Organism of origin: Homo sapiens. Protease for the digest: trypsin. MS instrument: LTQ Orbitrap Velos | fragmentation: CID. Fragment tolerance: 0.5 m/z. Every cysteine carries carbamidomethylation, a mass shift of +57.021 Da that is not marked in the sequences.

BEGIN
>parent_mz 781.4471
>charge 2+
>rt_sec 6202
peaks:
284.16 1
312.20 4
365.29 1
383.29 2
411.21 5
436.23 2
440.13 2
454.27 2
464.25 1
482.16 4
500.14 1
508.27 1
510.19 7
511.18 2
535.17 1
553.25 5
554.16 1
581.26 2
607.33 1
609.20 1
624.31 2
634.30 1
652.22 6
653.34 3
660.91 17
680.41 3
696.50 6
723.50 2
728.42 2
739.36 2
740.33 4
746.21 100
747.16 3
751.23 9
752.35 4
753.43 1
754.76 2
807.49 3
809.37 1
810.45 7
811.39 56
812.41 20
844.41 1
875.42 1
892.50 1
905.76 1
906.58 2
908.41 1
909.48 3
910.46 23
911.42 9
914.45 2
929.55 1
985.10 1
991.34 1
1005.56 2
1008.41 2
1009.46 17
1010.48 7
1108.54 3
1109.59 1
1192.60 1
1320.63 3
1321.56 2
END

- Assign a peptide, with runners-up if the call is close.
  VAAPDVVVPTLDTVR[Label:13C(6)15N(4)] - confident

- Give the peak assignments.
  y4-H2O+ (482.16), y4+ (500.14), b6+ (553.25), b6+ M+1 (554.16), b7+ (652.22), b7+ M+1 (653.34), y12++ (660.91), y13++ (696.50), b8+ (751.23), b8+ M+1 (752.35), y7+ (811.39), y7+ M+1 (812.41), y8+ (910.46), y8+ M+1 (911.42), y9+ (1009.46), y9+ M+1 (1010.48), y10+ (1108.54), y10+ M+1 (1109.59), y12+ (1320.63), y12+ M+1 (1321.56)

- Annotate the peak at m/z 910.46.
  Ion y8+ is the peak at m/z 910.46: the last 8 residues (VPTLDTVR), charge 1+.

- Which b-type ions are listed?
  b6, b7 and b8.